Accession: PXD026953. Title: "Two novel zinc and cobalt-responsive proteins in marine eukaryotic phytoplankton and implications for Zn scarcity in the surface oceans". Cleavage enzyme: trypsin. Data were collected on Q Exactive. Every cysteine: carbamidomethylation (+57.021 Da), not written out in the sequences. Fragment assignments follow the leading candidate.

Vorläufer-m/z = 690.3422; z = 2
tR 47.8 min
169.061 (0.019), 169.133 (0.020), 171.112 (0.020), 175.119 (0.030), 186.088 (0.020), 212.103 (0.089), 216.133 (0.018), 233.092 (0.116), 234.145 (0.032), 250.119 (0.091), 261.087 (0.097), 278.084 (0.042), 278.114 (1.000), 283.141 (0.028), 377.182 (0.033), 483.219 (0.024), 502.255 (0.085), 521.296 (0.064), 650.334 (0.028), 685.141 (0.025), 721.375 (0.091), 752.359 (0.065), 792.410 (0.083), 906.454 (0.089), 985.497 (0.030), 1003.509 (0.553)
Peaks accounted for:
y2 234.145
y5 521.296
y6 650.334
y7 721.375
y8 792.410
y9 906.454
y10 1003.509
y10++ 502.255
b2 278.114
b3 377.182
y2-H2O 216.133
y10-H2O 985.497
b2-NH3 261.087
a2 250.119
int NA 186.088
int PN 212.103
int PNA 283.141
int PNAAE 483.219
Peptide call: YNVPNAAESTVSK, 99%
Modified residues: none; Protein: Aminotransferase (THAPSDRAFT_bd1806, B8LE80); Protein positions: 65-77; Observed mass: 1378.670 Da